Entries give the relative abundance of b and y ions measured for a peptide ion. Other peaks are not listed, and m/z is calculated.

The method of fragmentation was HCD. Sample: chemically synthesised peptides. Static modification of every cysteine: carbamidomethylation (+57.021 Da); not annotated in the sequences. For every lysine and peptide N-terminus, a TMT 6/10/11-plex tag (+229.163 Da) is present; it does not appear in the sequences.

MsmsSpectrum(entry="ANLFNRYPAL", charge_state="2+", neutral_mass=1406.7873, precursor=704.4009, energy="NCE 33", m_z=np.array([300.192, 301.207, 415.250, 463.255, 473.277, 528.334, 554.809, 603.335, 619.356, 638.854, 675.403, 733.399, 789.446, 880.468, 945.547, 993.552, 1107.595, 1108.610]), y=np.array([56, 43, 27, 18, 100, 34, 66, 19, 7, 65, 34, 13, 11, 22, 8, 8, 33, 26]), ion=["y3", "b1", "b2", "y4", "b6++", "b3", "b7++", "b8++", "y5", "b9++", "b4", "y6", "b5", "y7", "b6", "y8", "y9", "b7"])

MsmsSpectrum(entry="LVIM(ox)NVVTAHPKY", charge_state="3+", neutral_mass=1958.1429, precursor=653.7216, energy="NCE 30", m_z=np.array([182.081, 318.700, 343.254, 387.229, 422.748, 442.323, 473.271, 522.806, 539.339, 555.407, 636.392, 662.386, 702.442, 773.451, 816.485, 844.488, 915.553, 945.536, 1014.622, 1044.604, 1186.707]), y=np.array([1, 3, 4, 15, 3, 7, 7, 4, 7, 11, 100, 9, 7, 12, 12, 5, 7, 11, 3, 5, 4]), ion=["y1", "y3++", "b1", "y4++", "y5++", "b2", "y6++", "y7++", "y2", "b3", "y3", "b10++", "b4", "y4", "b5", "y5", "b6", "y6", "b7", "y7", "b9"])

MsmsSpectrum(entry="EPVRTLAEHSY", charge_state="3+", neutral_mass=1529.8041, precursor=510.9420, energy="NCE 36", m_z=np.array([182.081, 269.113, 356.221, 359.213, 406.172, 406.745, 456.266, 463.287, 498.806, 555.334, 563.327, 631.856, 675.372, 996.604, 1125.646]), y=np.array([12, 10, 3, 10, 1, 1, 2, 3, 14, 3, 100, 9, 2, 1, 5]), ion=["y1", "y2", "b4++", "b1", "y3", "b5++", "b2", "b6++", "b7++", "b3", "b8++", "b9++", "b10++", "b7", "b8"])

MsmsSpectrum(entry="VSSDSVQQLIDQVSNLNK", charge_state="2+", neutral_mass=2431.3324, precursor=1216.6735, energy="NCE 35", m_z=np.array([329.239, 376.276, 416.271, 490.319, 503.303, 603.403, 618.330, 705.362, 717.446, 804.478, 903.546, 932.489, 1031.605, 1060.547, 1146.632, 1173.631, 1259.716, 1286.715, 1372.800, 1401.742, 1500.858, 1529.801, 1628.917, 1715.901, 1727.985, 1815.017, 1829.944, 1930.044, 1943.028]), y=np.array([45, 48, 19, 52, 13, 29, 100, 49, 27, 99, 25, 52, 57, 60, 55, 53, 34, 28, 24, 47, 13, 18, 23, 2, 4, 10, 4, 1, 2]), ion=["b1", "y1", "b2", "y2", "b3", "y3", "b4", "b5", "y4", "y5", "y6", "b7", "y7", "b8", "y8", "b9", "y9", "b10", "y10", "b11", "y11", "b12", "y12", "b14", "y13", "y14", "b15", "y15", "b16"])

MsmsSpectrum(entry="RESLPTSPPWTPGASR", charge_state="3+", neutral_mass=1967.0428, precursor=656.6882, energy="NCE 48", m_z=np.array([175.119, 193.639, 244.135, 258.161, 262.151, 301.677, 333.188, 358.219, 386.271, 390.210, 406.745, 436.225, 457.269, 484.751, 487.262, 500.785, 515.314, 528.267, 549.311, 588.310, 597.838, 602.346, 715.430, 774.389, 812.483, 871.442, 913.530, 968.495, 1000.562, 1055.527]), y=np.array([39, 6, 11, 10, 8, 40, 4, 19, 20, 21, 32, 3, 15, 5, 100, 9, 8, 4, 4, 33, 1, 18, 21, 25, 2, 40, 3, 7, 3, 2]), ion=["y1", "b1++", "y5++", "b2++", "y2", "b3++", "y3", "b4++", "b1", "y4", "b5++", "y8++", "b6++", "y9++", "y5", "b7++", "b2", "y10++", "b8++", "y6", "b9++", "b3", "b4", "y7", "b5", "y8", "b6", "y9", "b7", "y10"])

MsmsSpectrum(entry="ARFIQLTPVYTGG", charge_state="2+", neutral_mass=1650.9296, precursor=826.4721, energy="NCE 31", m_z=np.array([133.061, 234.108, 301.207, 397.172, 479.805, 530.329, 578.856, 593.293, 628.390, 694.341, 709.922, 760.445, 788.956, 845.519, 958.604, 1059.651, 1255.772, 1418.836]), y=np.array([4, 15, 5, 16, 9, 46, 14, 24, 100, 5, 76, 49, 10, 6, 12, 47, 21, 8]), ion=["y2", "y3", "b1", "y4", "b6++", "b7++", "b8++", "y6", "b9++", "y7", "b10++", "b11++", "b12++", "b5", "b6", "b7", "b9", "b10"])

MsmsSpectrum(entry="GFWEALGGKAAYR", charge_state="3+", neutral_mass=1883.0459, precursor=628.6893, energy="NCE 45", m_z=np.array([175.119, 287.192, 338.182, 409.219, 434.260, 476.282, 480.257, 532.824, 568.343, 620.339, 632.864, 702.906, 725.904, 738.424, 749.382, 773.943, 799.438, 820.419, 855.474, 894.536, 933.503, 951.557, 990.525, 1064.641, 1135.678, 1264.721]), y=np.array([91, 62, 15, 13, 93, 13, 17, 7, 21, 68, 9, 12, 8, 10, 100, 3, 4, 50, 7, 5, 15, 27, 8, 19, 20, 10]), ion=["y1", "b1", "y2", "y3", "b2", "y7++", "y4", "y8++", "y9++", "b3", "y10++", "b9++", "y11++", "b10++", "b4", "b11++", "y12++", "b5", "b12++", "y6", "b6", "y7", "b7", "y8", "y9", "y10"])

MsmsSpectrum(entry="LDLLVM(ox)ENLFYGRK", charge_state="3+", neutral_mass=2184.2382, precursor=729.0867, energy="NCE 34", m_z=np.array([295.203, 343.254, 376.276, 376.734, 450.269, 458.281, 563.832, 571.365, 589.398, 628.353, 684.449, 751.405, 783.518, 807.947, 864.489, 899.530, 905.492, 922.003, 930.553]), y=np.array([5, 45, 44, 7, 10, 100, 83, 29, 8, 13, 48, 17, 44, 9, 32, 9, 5, 18, 7]), ion=["y3++", "b1", "y1", "y4++", "y5++", "b2", "y7++", "b3", "y3", "y8++", "b4", "y10++", "b5", "y11++", "y12++", "y5", "b13++", "y13++", "b6"])

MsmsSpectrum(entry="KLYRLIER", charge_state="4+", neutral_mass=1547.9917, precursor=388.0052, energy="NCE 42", m_z=np.array([175.119, 294.218, 304.162, 340.564, 343.719, 350.760, 378.258, 417.246, 425.251, 432.291, 481.793, 530.330, 587.428]), y=np.array([100, 47, 28, 13, 2, 39, 3, 39, 8, 23, 8, 33, 2]), ion=["y1", "b1++", "y2", "b4+++", "y5++", "b2++", "b5+++", "y3", "y6++", "b3++", "y7++", "y4", "b1"])

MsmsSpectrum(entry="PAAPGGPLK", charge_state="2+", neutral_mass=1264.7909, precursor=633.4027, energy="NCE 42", m_z=np.array([327.223, 376.276, 398.260, 399.258, 469.297, 470.295, 489.360, 586.413, 623.371, 643.434, 680.393, 700.456, 797.508, 868.545, 890.530, 939.582]), y=np.array([5, 62, 100, 17, 71, 12, 4, 22, 9, 20, 9, 19, 86, 13, 3, 3]), ion=["b1", "y1", "b2", "y6++", "b3", "y8++", "y2", "y3", "b5", "y4", "b6", "y5", "y6", "y7", "b8", "y8"])

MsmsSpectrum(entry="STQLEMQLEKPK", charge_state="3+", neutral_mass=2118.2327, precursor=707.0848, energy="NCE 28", m_z=np.array([317.202, 376.276, 415.797, 418.250, 473.328, 480.318, 536.860, 546.308, 600.889, 659.393, 666.410, 730.931, 787.473, 788.435, 823.963, 830.586, 851.502, 902.026, 919.476, 959.629, 1047.534, 1160.618, 1289.661]), y=np.array([15, 12, 65, 9, 100, 17, 21, 14, 11, 15, 40, 13, 10, 33, 89, 9, 5, 10, 9, 10, 5, 3, 11]), ion=["b1", "y1", "y3++", "b2", "y2", "y4++", "y5++", "b3", "y6++", "b4", "y7++", "y8++", "y9++", "b5", "b10++", "y3", "y10++", "y11++", "b6", "y4", "b7", "b8", "b9"])

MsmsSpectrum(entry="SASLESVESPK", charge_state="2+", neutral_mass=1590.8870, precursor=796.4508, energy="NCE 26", m_z=np.array([317.202, 376.276, 388.239, 473.328, 475.271, 560.361, 588.355, 689.403, 717.398, 788.472, 804.430, 875.504, 903.498, 1004.546, 1032.541, 1117.630, 1119.573, 1204.662, 1275.699]), y=np.array([24, 19, 24, 100, 31, 79, 28, 58, 63, 36, 33, 50, 41, 27, 66, 12, 52, 16, 15]), ion=["b1", "y1", "b2", "y2", "b3", "y3", "b4", "y4", "b5", "y5", "b6", "y6", "b7", "y7", "b8", "y8", "b9", "y9", "y10"])

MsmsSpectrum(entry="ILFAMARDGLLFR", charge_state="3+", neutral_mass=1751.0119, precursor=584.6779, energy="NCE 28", m_z=np.array([175.119, 322.187, 343.254, 435.271, 456.338, 474.275, 516.815, 574.328, 602.839, 603.407, 605.377, 648.848, 659.381, 674.444, 705.390, 715.923, 720.404, 789.457, 805.484]), y=np.array([79, 10, 23, 10, 9, 8, 32, 100, 5, 14, 67, 12, 26, 40, 19, 71, 24, 77, 12]), ion=["y1", "y2", "b1", "y3", "b2", "y8++", "b7++", "b8++", "b9++", "b3", "y5", "y11++", "b10++", "b4", "y12++", "b11++", "y6", "b12++", "b5"])